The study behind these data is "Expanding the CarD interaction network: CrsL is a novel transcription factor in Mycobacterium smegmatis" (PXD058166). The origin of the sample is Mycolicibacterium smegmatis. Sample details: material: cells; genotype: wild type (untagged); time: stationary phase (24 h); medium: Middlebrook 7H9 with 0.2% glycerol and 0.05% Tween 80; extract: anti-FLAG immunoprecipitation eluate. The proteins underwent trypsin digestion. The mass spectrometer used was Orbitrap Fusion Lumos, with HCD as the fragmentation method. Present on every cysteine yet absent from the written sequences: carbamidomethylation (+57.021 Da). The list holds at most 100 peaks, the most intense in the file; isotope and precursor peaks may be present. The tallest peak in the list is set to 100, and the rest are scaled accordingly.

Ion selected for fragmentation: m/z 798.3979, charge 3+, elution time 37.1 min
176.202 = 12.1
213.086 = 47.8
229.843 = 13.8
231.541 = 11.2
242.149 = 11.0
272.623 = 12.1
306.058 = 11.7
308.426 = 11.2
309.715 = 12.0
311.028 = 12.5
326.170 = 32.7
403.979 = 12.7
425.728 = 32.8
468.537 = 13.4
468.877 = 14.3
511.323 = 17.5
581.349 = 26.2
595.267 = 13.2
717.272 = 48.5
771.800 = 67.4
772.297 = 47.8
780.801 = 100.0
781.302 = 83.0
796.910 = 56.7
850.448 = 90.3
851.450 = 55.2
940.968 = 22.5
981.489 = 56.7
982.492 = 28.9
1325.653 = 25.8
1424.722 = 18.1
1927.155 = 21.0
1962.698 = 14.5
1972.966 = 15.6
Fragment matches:
internal PDI	326.170
y8^2	425.728
y5	581.349
y8	850.448
y8 M+1	851.450
y9	981.489
y9 M+1	982.492
y13	1325.653
y14	1424.722
Best match: STPDIASEPAVGSTVMPGDHVAVR
Estimated probability: 60%
Next best: none